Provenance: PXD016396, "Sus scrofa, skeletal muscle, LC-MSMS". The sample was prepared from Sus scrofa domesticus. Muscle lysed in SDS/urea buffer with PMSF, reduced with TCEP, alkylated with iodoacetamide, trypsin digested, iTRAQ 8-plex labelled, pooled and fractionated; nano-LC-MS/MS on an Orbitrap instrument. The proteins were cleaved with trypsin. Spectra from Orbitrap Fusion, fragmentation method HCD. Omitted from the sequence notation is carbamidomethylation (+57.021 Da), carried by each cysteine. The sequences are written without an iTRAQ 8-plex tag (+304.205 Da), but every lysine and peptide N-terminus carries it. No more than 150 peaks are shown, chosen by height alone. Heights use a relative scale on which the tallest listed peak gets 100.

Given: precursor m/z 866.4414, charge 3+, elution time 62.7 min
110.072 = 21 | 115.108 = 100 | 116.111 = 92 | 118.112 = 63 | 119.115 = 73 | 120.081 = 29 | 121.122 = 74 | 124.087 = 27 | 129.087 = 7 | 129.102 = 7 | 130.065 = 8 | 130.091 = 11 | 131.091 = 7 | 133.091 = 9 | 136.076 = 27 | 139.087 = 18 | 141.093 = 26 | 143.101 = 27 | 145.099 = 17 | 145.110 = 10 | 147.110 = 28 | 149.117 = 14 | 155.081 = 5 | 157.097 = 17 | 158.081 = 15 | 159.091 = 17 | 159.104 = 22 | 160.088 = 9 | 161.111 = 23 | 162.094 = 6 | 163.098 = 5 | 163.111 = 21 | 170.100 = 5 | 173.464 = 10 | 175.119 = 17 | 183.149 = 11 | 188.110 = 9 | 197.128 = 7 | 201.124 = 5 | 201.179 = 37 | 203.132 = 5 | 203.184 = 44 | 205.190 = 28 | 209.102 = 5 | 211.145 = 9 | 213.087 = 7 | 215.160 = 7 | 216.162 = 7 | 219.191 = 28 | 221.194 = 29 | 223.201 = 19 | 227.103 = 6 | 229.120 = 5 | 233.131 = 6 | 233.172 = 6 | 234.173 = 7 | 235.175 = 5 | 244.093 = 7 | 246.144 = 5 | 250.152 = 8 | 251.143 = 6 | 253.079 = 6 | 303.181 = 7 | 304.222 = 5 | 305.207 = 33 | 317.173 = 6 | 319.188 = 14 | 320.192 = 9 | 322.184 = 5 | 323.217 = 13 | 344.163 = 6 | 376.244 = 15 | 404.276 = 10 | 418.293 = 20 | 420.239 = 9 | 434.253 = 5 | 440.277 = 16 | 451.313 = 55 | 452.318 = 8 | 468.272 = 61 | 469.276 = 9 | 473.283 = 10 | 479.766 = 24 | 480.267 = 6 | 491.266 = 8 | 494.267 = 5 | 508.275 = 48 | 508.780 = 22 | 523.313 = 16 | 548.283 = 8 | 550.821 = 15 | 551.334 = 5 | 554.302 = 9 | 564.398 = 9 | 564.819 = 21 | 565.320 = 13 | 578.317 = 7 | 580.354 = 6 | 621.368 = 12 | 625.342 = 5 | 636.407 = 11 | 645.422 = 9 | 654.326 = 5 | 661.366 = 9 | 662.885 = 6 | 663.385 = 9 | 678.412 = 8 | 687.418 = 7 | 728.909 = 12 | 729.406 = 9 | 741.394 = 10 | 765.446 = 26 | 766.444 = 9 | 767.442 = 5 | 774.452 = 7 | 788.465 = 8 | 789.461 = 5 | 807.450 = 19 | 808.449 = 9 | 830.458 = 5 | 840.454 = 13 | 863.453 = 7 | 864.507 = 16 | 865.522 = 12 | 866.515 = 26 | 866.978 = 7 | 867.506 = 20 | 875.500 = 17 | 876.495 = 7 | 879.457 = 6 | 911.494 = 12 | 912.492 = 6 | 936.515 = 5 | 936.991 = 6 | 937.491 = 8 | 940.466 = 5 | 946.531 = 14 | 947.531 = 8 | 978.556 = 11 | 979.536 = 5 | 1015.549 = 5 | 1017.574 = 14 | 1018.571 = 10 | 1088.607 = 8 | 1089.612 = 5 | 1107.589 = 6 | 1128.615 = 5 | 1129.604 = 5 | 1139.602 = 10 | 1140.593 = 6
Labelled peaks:
175.119	y1
303.181	y3
473.283	y5
687.418	y7
788.465	y8
875.500	y9
946.531	y10
1017.574	y11
1088.607	y12
376.244	b1
523.313	b2
636.407	b3
765.446	b4
864.507	b5
978.556	b6
1107.589	b7
115.108	reporter ion
116.111	reporter ion
118.112	reporter ion
119.115	reporter ion
121.122	reporter ion
766.444	b4 isotope
767.442	b4 2nd isotope
789.461	y8 isotope
947.531	y10 isotope
1018.571	y11 isotope
1089.612	y12 isotope
Candidates:
1. AFLEVNEEGSEAAASTTIGIAGR, highly likely, 90%
Share of listed intensity explained: 29%
Bond coverage: 16 of 22
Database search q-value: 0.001
Measured neutral mass: 2596.302 Da